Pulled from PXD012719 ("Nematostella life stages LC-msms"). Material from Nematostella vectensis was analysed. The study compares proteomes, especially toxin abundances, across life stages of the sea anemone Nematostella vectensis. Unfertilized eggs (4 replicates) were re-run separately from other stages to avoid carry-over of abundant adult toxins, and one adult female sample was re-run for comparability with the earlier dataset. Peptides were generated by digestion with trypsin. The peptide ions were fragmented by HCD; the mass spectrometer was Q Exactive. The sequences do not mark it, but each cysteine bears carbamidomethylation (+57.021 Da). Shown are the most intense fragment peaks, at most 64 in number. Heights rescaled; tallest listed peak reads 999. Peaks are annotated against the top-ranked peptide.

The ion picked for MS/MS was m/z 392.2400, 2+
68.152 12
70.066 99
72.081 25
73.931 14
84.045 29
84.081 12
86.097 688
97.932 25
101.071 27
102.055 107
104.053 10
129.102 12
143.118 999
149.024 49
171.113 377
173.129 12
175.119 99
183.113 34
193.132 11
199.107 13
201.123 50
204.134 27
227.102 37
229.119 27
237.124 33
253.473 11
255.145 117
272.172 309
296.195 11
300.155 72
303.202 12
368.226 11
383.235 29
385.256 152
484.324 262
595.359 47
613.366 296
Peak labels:
70.066 → immonium P
72.081 → immonium V
84.045 → immonium E-H2O
86.097 → immonium L/I
102.055 → immonium E
143.118 → a2+
171.113 → b2+
175.119 → y1+
201.123 → EV-CO internal
229.119 → EV internal
255.145 → y2-NH3+
272.172 → y2+
300.155 → b3+
368.226 → y3-NH3+
383.235 → parent-H2O++
385.256 → y3+
484.324 → y4+
595.359 → y5-H2O+
613.366 → y5+
Ranked matches:
1. GLEVIPR (confidence 0.99)
Modifications: none | Molecular formula: C35H62N10O10 | Matched intensity: 91% | Measured neutral mass: 782.465 Da